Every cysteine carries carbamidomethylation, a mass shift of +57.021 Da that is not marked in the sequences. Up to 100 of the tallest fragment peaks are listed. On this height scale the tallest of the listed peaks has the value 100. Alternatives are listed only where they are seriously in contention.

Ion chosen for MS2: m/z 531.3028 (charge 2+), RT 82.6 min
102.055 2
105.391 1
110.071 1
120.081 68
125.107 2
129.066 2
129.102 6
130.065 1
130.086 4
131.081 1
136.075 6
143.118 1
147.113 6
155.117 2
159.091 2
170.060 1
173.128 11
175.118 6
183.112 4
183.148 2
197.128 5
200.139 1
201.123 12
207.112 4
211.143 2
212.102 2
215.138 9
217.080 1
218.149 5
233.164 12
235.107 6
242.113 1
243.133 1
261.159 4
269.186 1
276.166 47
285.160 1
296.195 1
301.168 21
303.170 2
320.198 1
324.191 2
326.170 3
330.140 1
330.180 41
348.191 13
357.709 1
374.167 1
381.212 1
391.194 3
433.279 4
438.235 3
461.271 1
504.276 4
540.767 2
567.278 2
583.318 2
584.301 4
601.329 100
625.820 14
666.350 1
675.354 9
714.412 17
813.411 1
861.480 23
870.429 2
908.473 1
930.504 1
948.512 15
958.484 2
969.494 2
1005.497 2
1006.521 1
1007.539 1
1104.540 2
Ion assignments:
ion	m/z
y1	175.118
y2	276.166
y3	391.194
y4	504.276
y5	601.329
y5++	301.168
y6	714.412
y6++	357.709
y7	861.480
y8	948.512
b2	201.123
b3	348.191
b4	461.271
y3-NH3	374.167
y5-H2O	583.318
y5-NH3	584.301
y8-H2O	930.504
b2-H2O	183.112
b3-H2O	330.180
a2	173.128
a3	320.198
a4	433.279
internal LP-CO	183.148
internal SF-CO	207.112
internal LP	211.143
internal DT	217.080
internal FL-CO	233.164
internal SF	235.107
internal FL	261.159
internal PLD	326.170
immonium F	120.081
Top hit: LSFLPLDTR
Posterior probability: 99%
Modified residues: none | Molecular formula: C49H80N12O14 | Calculated monoisotopic mass: 1060.5917 Da | Mass error: -0.6 ppm | Protein: Nuclear pore protein (AXG93_4360s1360, A0A176W2U5) | Location: 781-789 | Organism: Marchantia polymorpha | Precursor neutral mass: 1060.591 Da | Order taken from the database: none

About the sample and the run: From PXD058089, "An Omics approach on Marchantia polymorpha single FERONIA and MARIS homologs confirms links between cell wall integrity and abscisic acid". Material from Marchantia polymorpha was analysed. The sample: run type: fraction series; material: thallus with rhizoids; pooled conditions: Tak-1, Tak-2, Mpfer-1, Mpmri-1; extract: strong cation exchange fractionation; fraction: SCX fraction 8. Enzymatic digestion was performed using trypsin. For these measurements the instrument was Q Exactive Plus and fragmentation was done by HCD.